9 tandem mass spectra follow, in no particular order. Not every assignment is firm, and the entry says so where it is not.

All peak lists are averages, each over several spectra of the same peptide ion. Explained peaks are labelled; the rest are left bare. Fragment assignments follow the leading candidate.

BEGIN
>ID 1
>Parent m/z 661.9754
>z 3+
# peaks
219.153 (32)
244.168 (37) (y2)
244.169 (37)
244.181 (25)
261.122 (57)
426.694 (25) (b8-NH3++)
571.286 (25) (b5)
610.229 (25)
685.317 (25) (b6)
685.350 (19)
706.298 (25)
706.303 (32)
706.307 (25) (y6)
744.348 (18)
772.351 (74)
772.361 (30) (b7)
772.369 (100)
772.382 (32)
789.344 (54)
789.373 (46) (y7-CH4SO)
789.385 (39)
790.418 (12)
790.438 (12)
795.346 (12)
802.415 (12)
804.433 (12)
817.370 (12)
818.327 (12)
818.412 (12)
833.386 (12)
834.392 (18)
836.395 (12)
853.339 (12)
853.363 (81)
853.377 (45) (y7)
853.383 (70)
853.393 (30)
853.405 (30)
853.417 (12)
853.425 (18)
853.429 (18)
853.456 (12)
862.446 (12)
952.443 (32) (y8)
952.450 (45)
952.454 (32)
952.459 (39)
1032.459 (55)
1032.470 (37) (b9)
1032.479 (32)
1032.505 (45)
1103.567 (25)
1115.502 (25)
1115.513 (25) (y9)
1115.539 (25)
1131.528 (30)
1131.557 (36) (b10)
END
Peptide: GDRIENSPYVFEM[+15.9949]GEPK
Certainty: 99%
Runners-up: nothing close
Matched intensity: 22%

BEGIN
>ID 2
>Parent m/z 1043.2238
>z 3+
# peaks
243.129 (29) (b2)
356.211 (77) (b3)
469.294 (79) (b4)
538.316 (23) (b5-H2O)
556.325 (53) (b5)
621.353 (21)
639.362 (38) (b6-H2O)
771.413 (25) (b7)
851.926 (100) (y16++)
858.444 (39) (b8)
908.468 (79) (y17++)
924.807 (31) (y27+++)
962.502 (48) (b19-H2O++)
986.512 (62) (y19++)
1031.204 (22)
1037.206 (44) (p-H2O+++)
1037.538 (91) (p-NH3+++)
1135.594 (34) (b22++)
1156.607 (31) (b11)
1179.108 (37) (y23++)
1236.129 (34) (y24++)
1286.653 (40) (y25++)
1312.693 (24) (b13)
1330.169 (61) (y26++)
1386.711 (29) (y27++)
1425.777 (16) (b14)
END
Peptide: EIILSTNSGQIGVLPNHAPINTAVDMGPLR
Certainty: 90%
Runners-up: nothing close
Matched intensity: 96%
Protein: ATP synthase epsilon chain, chloroplastic (atpE, P00835)
Species: Zea mays

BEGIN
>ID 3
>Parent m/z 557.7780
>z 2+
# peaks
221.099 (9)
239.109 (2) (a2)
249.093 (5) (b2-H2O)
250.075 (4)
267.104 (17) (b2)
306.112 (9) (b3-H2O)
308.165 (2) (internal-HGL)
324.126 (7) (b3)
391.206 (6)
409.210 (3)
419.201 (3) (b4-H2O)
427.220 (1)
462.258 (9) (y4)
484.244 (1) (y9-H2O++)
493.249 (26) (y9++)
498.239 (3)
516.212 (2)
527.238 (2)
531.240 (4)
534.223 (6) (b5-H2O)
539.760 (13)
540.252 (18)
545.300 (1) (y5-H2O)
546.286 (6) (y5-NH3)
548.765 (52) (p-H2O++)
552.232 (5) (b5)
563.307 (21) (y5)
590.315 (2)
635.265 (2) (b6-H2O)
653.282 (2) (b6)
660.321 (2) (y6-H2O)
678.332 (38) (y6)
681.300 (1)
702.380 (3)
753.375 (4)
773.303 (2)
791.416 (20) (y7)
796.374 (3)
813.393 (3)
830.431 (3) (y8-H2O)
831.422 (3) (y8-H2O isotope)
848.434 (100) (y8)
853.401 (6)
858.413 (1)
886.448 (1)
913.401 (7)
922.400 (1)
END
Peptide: EHGLDTSSLR
Certainty: 99%
Runners-up: nothing close
Matched intensity: 77%

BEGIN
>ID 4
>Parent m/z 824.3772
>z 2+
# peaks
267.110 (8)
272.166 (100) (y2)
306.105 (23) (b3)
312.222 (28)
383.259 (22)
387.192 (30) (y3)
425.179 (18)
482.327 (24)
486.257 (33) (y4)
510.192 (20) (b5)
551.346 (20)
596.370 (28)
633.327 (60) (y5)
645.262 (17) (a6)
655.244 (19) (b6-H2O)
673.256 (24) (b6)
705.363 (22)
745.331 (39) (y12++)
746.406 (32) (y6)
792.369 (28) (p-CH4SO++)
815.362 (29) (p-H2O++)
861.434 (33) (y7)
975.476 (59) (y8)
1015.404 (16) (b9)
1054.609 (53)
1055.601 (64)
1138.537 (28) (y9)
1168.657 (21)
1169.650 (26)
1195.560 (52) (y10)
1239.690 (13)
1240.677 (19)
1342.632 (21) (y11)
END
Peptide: GTM[+15.9949]FGYNDLFVDPR
Certainty: 99%
Runners-up: nothing close
Matched intensity: 64%

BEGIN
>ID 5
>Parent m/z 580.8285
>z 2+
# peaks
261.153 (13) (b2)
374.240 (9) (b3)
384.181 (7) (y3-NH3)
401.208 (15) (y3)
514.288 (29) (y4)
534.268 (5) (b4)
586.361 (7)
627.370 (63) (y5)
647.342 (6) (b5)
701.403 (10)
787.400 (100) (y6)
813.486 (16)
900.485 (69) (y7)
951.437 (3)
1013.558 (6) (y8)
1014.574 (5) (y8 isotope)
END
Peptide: FLLC[+57.0215]LLPER
Certainty: 99%
Runners-up: nothing close
Matched intensity: 90%

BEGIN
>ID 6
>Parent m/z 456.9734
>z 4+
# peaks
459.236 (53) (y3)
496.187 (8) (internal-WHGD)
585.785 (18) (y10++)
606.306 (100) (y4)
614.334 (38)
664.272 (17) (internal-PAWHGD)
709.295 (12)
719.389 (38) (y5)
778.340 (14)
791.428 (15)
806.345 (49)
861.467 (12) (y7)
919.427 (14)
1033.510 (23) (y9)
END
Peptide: GGWPAWHGDAALFFHR
Certainty: 90%
Runners-up: nothing close
Matched intensity: 66%

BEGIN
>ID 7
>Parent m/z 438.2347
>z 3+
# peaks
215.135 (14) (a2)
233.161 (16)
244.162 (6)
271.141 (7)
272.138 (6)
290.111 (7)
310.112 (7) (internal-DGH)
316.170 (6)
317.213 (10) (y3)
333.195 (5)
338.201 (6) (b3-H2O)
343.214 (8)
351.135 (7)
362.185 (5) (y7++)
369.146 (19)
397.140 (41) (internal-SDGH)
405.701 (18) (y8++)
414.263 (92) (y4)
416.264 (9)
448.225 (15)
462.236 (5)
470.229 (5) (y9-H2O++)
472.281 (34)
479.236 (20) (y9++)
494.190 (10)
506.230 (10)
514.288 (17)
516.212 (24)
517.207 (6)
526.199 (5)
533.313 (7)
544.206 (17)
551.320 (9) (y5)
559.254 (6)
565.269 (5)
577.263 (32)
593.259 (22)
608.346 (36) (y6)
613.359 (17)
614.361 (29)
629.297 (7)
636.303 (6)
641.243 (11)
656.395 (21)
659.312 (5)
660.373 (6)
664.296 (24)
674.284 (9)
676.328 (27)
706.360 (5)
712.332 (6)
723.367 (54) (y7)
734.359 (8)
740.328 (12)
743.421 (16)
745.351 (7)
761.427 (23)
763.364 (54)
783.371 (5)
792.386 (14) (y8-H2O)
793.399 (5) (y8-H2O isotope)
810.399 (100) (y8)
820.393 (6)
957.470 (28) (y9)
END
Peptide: ELLFSDGHPVAK
Certainty: 99%
Runners-up: nothing close
Matched intensity: 43%

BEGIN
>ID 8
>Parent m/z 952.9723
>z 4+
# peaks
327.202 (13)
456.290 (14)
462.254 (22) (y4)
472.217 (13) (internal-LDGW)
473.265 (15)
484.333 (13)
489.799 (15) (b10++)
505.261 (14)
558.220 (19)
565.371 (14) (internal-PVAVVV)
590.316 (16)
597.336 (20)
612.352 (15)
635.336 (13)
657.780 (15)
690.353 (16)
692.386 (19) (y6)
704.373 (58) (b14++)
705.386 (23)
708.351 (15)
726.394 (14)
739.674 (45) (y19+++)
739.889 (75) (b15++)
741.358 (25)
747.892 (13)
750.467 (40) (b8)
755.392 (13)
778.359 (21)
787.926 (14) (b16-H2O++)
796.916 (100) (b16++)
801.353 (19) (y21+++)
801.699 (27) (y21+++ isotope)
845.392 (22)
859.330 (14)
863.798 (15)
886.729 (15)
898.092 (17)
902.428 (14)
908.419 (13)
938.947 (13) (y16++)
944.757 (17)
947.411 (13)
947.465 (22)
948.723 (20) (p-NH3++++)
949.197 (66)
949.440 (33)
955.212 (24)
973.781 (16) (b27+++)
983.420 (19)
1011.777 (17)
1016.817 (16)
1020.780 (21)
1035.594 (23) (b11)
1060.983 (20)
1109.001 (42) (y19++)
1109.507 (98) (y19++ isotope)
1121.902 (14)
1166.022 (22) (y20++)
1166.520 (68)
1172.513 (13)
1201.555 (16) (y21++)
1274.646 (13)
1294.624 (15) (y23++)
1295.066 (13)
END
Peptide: GKPVAVVVLDGWGEANPDQYN[+0.9840]C[+57.0215]IHVAQTPVMDSLK
Certainty: 45%
Runners-up: GKPVAVVVLDGWGEANPDQYNC[+57.0215]IHVAQ[+0.9840]TPVMDSLK - 35%; GKPVAVVVLDGWGEANPDQ[+0.9840]YNC[+57.0215]IHVAQTPVMDSLK - 5%
The site of the modification is ambiguous.

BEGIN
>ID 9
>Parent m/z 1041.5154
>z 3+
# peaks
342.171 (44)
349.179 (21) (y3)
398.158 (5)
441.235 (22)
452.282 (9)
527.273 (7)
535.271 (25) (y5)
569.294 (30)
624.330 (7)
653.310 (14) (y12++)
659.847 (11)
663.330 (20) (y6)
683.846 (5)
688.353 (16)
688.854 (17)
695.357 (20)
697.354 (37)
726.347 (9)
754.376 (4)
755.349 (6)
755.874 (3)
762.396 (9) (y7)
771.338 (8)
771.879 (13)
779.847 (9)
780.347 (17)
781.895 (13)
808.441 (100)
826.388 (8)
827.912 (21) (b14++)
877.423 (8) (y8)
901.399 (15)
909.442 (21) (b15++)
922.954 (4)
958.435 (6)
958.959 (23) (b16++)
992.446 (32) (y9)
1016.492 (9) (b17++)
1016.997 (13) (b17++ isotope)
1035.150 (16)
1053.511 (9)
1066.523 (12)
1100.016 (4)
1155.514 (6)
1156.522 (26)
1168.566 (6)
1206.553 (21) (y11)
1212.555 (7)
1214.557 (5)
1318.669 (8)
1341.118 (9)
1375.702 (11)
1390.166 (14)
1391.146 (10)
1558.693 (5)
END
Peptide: FEELAQTHPEVLFLYVDVDDVQSVSSR
Certainty: 90%
Runners-up: nothing close
Matched intensity: 29%

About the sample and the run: Source species: Zea mays. Fragmentation by CID.